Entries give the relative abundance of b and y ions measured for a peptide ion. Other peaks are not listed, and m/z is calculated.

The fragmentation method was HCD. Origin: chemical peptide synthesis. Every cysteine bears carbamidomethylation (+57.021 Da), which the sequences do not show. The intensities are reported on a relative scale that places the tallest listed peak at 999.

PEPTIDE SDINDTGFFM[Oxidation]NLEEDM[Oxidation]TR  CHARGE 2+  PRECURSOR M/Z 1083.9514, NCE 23
175.119 143 y1
423.202 143 y3
430.193 143 b4
538.229 428 y4
545.220 428 b5
646.268 571 b6
667.272 856 y5
703.289 143 b7
796.314 999 y6
811.845 285 y13(2+)
850.358 428 b8
869.358 143 y14(2+)
909.398 285 y7
926.380 856 y15(2+)
982.922 428 y16(2+)
997.426 428 b9
1023.441 714 y8
1144.462 285 b10
1170.477 856 y9
1317.545 999 y10
1371.589 143 b12
1464.613 285 y11
1521.635 571 y12
1622.682 143 y13

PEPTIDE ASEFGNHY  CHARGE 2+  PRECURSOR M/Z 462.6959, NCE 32
159.076 320 b2
182.081 80 y1
288.119 60 b3
319.140 779 y2
433.183 130 y3
490.204 699 y4
637.273 999 y5
766.315 240 y6
853.348 220 y7

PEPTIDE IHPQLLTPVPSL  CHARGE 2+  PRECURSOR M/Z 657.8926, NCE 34
110.071 10 imm. H
132.102 50 y1
219.134 170 y2
251.150 80 b2
316.187 999 y3
402.242 20 b7(2+)
476.262 60 b4
512.308 20 y5
589.346 110 b5
613.356 10 y6
702.430 110 b6
803.477 150 b7
900.530 30 b8
999.599 160 b9